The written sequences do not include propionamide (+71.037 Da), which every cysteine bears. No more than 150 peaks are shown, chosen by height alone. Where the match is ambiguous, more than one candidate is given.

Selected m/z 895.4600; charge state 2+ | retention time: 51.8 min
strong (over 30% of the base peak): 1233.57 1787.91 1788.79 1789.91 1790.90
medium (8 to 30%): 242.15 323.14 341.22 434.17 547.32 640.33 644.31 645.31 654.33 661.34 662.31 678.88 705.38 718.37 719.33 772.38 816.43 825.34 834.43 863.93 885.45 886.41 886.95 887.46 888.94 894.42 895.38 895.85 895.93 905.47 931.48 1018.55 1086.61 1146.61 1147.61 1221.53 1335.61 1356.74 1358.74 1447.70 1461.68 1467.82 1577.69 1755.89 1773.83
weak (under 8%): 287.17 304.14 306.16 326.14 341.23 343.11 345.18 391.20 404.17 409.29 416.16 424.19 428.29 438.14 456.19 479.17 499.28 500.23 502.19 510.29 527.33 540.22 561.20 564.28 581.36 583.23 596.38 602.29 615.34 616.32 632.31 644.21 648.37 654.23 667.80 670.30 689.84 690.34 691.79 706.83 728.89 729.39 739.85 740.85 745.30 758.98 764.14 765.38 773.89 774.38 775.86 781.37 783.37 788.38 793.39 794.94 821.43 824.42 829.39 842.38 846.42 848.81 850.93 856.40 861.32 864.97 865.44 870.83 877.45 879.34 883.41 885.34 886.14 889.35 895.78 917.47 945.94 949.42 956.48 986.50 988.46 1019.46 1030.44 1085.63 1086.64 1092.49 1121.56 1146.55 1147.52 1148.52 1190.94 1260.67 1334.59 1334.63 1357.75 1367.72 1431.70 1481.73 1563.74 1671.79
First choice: ASM(+15.99)QPIQIAEGTGITTR
How sure: 99%
Elemental formula: C74H128N22O27S
Precursor error: +0.8 ppm
Explained intensity: 33%
Backbone bonds with an ion: 9 of 16
Interpreted peaks: 416.16 -> b4-H2O; 434.17 -> b4; 547.32 -> y5; 616.32 -> a6; 644.31 -> b6; 648.37 -> y6; 678.88 -> y13²⁺; 705.38 -> y7; 772.38 -> b7; 816.43 -> y15²⁺; 834.43 -> y8; 850.93 -> y16-H2O²⁺; 885.45 -> b8; 886.95 -> precursor-NH3²⁺; 887.46 -> precursor-NH3²⁺ iso1; 905.47 -> y9; 956.48 -> b9; 1018.55 -> y10; 1146.61 -> y11; 1147.61 -> y11 iso1; 1356.74 -> y13; 1357.75 -> y13 iso1; 1789.91 -> precursor; 1790.90 -> precursor iso1

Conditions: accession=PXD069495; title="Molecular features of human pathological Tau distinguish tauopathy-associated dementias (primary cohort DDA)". The sample originates from Homo sapiens. Sample details: material: cerebral cortex; clinical group: chronic traumatic encephalopathy; extract: sarkosyl-insoluble fraction. The proteins underwent trypsin digestion. Which instrument? timsTOF Pro.